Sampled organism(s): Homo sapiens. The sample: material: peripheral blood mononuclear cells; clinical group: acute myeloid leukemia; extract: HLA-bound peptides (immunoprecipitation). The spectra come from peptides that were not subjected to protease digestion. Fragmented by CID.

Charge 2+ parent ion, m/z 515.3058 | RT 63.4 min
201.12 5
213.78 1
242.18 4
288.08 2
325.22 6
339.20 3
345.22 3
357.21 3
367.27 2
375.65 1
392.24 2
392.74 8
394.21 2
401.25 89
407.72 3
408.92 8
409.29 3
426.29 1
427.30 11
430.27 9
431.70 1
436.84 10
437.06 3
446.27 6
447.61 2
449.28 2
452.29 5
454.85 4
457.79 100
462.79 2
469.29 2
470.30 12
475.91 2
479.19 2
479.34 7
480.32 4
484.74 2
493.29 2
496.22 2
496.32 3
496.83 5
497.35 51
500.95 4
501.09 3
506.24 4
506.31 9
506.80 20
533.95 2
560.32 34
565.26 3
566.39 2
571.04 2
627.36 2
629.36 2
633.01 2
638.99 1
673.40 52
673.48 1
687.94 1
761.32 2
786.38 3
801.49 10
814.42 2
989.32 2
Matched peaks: 345.22 = y3 +AVR, 446.27 = y4 +T, 560.32 = y5 +N, 673.40 = y6 +L, 801.49 = y7 +K, 401.25 = y7++, 457.79 = y8++ +I, 357.21 = b3 +DIK, 470.30 = b4 +L, 392.24 = y7-H2O++, 392.74 = y7-NH3++, 449.28 = y8-NH3++, 339.20 = b3-H2O, 452.29 = b4-H2O
Proposed sequence: DIKLNTAVR
Match confidence: near certain, 99%
Calculated monoisotopic mass: 1028.5978 Da; Precursor mass error: -0.8 ppm; Backbone bonds with an ion: 6 of 8; Organism: Homo sapiens; Precursor neutral mass: 1028.597 Da